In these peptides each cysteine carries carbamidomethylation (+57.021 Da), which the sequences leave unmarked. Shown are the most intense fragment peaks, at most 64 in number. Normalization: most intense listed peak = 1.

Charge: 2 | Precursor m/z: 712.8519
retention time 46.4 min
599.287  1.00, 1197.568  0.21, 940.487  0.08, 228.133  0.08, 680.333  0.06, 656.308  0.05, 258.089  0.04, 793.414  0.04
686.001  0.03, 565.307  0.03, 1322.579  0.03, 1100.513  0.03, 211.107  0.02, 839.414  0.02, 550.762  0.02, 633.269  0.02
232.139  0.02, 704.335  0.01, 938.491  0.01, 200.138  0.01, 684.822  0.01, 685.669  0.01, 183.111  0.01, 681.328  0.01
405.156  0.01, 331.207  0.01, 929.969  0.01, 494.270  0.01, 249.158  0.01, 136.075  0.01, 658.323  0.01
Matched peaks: imm Y (136.075), a2 (200.138), b2-NH3 (211.107), b2 (228.133), y2 (232.139), int(PC) (258.089), y3 (331.207), int(PCF) (405.156), y4 (494.270), y9++ (550.762), y5 (565.307), y10++ (599.287), int(PCFLD) (633.269), y11++ (656.308), y6 (680.333), precursor-NH3++ (704.335), y7 (793.414), y8 (940.487), y9 (1100.513), y10 (1197.568)
First choice: INPCFLDAYVGR
Certainty: 99%
Modified residues: only the fixed ones
Elemental formula: C64H97N17O18S
Theoretical neutral mass: 1423.6918 Da
Share of listed intensity explained: 91%
Stretches of unproven order: G11-R12

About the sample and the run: Sample details: run type: standard. Ion dissociation was performed by HCD. Sample: chemically synthesised peptides.